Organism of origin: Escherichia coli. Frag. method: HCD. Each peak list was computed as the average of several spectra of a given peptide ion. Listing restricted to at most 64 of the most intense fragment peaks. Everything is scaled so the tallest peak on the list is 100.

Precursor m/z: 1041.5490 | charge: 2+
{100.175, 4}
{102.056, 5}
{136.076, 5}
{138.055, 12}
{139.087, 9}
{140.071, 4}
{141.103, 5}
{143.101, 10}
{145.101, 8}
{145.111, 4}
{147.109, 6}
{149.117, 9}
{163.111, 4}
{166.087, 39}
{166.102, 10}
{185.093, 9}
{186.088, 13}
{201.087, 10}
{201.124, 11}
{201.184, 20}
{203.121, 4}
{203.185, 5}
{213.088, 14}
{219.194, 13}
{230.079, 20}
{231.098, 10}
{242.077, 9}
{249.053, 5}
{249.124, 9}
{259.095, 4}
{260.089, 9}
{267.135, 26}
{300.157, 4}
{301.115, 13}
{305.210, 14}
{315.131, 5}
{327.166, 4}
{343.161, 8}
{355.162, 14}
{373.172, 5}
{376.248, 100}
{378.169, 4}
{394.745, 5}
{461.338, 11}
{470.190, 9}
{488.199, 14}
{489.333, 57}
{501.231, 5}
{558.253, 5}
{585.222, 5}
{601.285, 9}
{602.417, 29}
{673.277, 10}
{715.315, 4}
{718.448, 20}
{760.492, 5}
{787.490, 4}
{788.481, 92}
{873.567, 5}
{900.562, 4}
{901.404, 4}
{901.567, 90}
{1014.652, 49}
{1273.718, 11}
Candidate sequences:
- (itraq8)-AIIDAILN(deam)GSLDNAETF | 90%
- (itraq8)-AIIDAILNGSLDN(deam)AETF | 5%
The fragments leave the site open.
Modified residues: an iTRAQ 8-plex tag on the N-terminus and deamidation on N8 | Calculated monoisotopic mass: 2081.0835 Da | Matched intensity: 72% | Cleavages seen: 9 of 16 | Protein: Phosphoenolpyruvate carboxykinase (ATP) (pckA, P22259) | Protein's organism: Escherichia coli | Order not shown by the fragments: D4-A5, N8-S10, L11-E15
Interpreted peaks under the best match: 102.056 = immonium E; 166.087 = y1; 186.088 = int NA; 201.087 = int AE; 201.124 = int SL; 213.088 = int ET-H2O; 230.079 = int DN; 231.098 = int ET; 242.077 = int N(deam)GS-H2O; 249.124 = y2-H2O; 260.089 = int N(deam)GS; 267.135 = y2; 300.157 = int IDA; 301.115 = int DNA; 305.210 = whole tag; 315.131 = int NAE; 343.161 = int LDN; 373.172 = int LN(deam)GS; 376.248 = b1; 378.169 = y3-H2O; 461.338 = a2; 489.333 = b2; 602.417 = b3; 760.492 = a5; 788.481 = b5; 873.567 = a6; 901.567 = b6; 1014.652 = b7; 1273.718 = b10